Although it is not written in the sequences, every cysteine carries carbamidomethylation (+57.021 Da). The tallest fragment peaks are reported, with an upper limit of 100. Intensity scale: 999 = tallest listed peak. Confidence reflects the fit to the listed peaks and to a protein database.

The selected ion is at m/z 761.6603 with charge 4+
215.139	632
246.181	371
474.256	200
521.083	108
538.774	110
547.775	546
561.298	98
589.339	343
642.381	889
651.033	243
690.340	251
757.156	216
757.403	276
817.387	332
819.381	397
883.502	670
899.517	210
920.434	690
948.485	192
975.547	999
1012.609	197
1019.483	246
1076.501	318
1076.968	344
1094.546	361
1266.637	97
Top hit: ELTQKLDHEPSPEEIATLLEKPVAEVK
Confidence in the match: 90%
Modifications: none; Elemental formula: C135H223N33O46; Monoisotopic mass: 3042.6125 Da; Precursor error: -0.1 ppm; Intensity explained: 70%; Organism: Pseudomonas putida; Order not shown by the fragments: E1-E9, P10-S11, P12-E14, I15-L18, E20-K21, P22-E25, V26-K27
Peak labels: 215.139 a2; 246.181 y2; 474.256 b8-18^2; 538.774 b9-18^2; 547.775 b9^2; 589.339 y16^3; 642.381 y6; 757.156 precursor-18^4; 757.403 precursor-17^4; 817.387 b14^2; 883.502 y16^2; 899.517 y8; 948.485 b8-17; 975.547 y18^2; 1012.609 y9; 1094.546 b9

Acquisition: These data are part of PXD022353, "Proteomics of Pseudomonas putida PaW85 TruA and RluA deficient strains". Biological source: Pseudomonas putida KT2440. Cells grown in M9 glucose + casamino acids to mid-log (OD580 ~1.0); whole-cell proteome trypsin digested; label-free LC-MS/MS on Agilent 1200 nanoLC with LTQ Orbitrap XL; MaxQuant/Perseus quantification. Protease for the digest: trypsin. Mass spectrometer: LTQ Orbitrap XL.